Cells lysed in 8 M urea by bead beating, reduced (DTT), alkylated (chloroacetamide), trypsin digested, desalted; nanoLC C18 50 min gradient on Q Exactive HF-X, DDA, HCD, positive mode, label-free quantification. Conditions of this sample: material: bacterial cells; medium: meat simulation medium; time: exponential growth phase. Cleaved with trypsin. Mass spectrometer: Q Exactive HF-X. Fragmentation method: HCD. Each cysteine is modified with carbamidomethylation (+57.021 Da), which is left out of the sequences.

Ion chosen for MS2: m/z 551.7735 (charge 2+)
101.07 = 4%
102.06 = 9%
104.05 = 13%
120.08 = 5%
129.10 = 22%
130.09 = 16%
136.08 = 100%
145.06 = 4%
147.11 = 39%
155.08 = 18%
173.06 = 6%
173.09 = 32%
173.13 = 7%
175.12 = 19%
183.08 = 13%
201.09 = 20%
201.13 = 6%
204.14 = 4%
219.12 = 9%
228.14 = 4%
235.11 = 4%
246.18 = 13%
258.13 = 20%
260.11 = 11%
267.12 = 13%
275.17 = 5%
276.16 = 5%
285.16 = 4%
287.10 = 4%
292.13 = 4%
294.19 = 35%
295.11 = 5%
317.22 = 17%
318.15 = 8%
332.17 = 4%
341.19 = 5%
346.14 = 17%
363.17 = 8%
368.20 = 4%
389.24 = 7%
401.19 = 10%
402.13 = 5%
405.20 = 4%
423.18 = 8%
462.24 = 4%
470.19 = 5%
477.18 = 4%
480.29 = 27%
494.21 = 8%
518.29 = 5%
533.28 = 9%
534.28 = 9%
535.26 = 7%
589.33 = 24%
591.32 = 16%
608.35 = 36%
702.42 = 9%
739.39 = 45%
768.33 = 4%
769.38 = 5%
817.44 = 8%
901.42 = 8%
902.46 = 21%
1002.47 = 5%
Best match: EAYMQYAVK (secure, 99%)
Modified residues: none | Chemical formula: C50H75N11O15S | Calculated monoisotopic mass: 1101.5165 Da | Precursor mass error: +14.5 ppm | Backbone bonds with an ion: 7 of 8 | From protein: Fe-S cluster assembly protein SufD (sufD, A0A5F0MEG0) | Position in protein: 123-131 | Taxon: Carnobacterium divergens | Neutral mass: 1101.532 Da
Matched peaks: y1 (147.11), y2 (246.18), y3 (317.22), y4 (480.29), y5 (608.35), y6 (739.39), y7 (902.46), b2 (201.09), y1-H2O (129.10), y1-NH3 (130.09), y5-NH3 (591.32), b2-H2O (183.08), b3-H2O (346.14), b4-H2O (477.18), a1 (102.06), a2 (173.09), internal AY (235.11), internal MQ (260.11), internal YM-CO (267.12), internal QY (292.13), internal YM (295.11), internal QYA (363.17), internal YMQ (423.18), internal QYAV (462.24), internal AYMQ (494.21), imm. Q (101.07), imm. M (104.05), imm. Y (136.08)
Probable co-eluting peptide: DGNDLAEIEK, charge 2, m/z 552.27; its peaks: b2 (173.06), y2 (276.16), b3 (287.10), y3 (389.24), b4 (402.13), y4 (518.29), y5 (589.33), y6 (702.42), y7 (817.44)